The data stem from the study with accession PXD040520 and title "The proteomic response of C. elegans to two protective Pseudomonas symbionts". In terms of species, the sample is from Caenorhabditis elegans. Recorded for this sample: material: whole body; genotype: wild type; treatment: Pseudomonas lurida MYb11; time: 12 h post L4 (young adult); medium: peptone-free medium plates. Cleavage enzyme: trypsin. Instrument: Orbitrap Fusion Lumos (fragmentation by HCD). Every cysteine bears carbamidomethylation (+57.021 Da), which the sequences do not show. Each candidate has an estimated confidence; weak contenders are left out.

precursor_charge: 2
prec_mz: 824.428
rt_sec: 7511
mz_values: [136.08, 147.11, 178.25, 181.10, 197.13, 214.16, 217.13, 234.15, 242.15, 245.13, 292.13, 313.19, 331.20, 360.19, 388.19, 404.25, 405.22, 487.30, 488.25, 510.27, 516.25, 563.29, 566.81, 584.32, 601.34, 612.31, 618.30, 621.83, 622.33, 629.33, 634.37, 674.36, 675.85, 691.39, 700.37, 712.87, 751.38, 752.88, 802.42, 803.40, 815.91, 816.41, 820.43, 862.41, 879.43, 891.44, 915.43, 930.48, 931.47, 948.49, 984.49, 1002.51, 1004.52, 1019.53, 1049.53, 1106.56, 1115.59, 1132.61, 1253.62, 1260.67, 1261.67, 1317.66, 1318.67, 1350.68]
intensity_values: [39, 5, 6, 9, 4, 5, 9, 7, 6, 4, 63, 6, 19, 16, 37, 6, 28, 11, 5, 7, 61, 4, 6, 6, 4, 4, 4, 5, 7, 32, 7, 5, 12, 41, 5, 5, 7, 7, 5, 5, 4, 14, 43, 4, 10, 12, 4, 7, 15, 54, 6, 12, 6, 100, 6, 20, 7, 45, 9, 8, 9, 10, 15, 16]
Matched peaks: y1 +K at 147.11, y2 +S at 234.15, y3 +P at 331.20, y4 +R at 487.30, y5 +F at 634.37, y6 +G at 691.39, y7 +E at 820.43, y8 +Q at 948.49, y9 +A at 1019.53, y9(2+) at 510.27, y10 +L at 1132.61, y10(2+) at 566.81, y11 +Q at 1260.67, b3 +[-17.0265]-QLY at 388.19, b4 +Q at 516.25, b5 +L at 629.33, b6 +A at 700.37, b11 at 1317.66, b13(2+) +PS at 751.38, y3-H2O at 313.19, y6-NH3 at 674.36, y7-H2O at 802.42, y7-NH3 at 803.40, y8-H2O at 930.48, y8-NH3 at 931.47, y9-NH3 at 1002.51, y10-NH3 at 1115.59, y11-H2O(2+) at 621.83, y11-NH3(2+) at 622.33, b5-NH3 at 612.31, a2 at 197.13, a3 at 360.19, a5 at 601.34, precursor-NH3(2+) at 815.91, int. QL-CO at 214.16, int. QL at 242.15, int. YQ at 292.13, int. LYQ at 405.22, immonium Y at 136.08, y11+i at 1261.67, b11+i at 1318.67
Call: [-17.0265]-QLYQLAQEGFRPSK
Certainty: secure
Close rivals: n/a
Formula: C75H114N20O22 | Calculated mass: 1646.8417 Da | Explained intensity: 81% | Bonds covered: 11 of 13 | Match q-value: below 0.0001 | Order taken from the database: Q1-Y3